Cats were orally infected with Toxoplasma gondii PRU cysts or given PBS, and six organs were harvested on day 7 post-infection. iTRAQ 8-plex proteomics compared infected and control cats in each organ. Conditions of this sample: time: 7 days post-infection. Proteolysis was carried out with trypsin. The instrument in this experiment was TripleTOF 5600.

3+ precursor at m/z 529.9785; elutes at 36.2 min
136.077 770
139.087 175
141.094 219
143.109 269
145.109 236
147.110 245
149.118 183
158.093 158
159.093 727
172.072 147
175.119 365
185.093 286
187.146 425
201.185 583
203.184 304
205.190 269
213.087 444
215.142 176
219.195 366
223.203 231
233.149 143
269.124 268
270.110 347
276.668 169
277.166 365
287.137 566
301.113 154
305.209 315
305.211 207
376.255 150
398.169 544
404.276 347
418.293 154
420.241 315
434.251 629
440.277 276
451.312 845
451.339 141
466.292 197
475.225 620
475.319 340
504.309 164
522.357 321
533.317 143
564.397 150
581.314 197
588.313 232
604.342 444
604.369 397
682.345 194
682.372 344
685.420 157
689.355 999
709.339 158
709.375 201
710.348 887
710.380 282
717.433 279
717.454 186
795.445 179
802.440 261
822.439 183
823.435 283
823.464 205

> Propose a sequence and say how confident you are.
1. (+304.21)-EIGLWYAK(+304.21) [0.99]

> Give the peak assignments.
immonium Y (136.077), immonium W (159.093), intact tag (305.211), b1 (434.251), y1 (451.312), y2 (522.357), b3 (604.369), y3 (685.420), b4 (717.454)

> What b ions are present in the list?
b1, b3 and b4.

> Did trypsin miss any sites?
None were missed.

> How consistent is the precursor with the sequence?
Calc. m/z 529.9833, error -9.1 ppm.